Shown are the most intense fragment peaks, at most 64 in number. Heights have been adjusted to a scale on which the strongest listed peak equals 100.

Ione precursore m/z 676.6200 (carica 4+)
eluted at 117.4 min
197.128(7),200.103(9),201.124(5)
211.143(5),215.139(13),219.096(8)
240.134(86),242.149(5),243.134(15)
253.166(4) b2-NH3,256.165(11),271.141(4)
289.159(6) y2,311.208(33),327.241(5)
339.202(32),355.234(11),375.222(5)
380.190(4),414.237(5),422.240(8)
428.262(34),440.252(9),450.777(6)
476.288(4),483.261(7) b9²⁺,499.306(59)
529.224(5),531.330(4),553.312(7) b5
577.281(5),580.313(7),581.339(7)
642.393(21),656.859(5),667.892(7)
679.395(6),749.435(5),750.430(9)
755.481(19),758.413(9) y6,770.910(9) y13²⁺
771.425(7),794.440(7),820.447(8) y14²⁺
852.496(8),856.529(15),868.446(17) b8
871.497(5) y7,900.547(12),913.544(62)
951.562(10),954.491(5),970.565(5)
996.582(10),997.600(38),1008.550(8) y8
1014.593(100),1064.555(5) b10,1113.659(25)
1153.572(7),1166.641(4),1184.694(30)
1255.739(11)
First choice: LRPGEISDPVVTQFGVHLIQVENR
Estimated confidence: probable, 90%
Mods: none
Molecular formula: C120H195N35O36
Precursor error: +0.2 ppm
Matched intensity: 9%
Bond coverage: 9 of 23
Source protein: Chaperone SurA (surA, Q1LRA3)

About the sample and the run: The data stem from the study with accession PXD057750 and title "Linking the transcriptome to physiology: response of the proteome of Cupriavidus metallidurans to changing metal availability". The sample was prepared from Cupriavidus metallidurans CH34. Sample details: medium: Tris-buffered mineral salt medium with sodium gluconate. Cleavage enzyme: trypsin. Spectra were acquired by HCD fragmentation; the instrument was Orbitrap Exploris 480.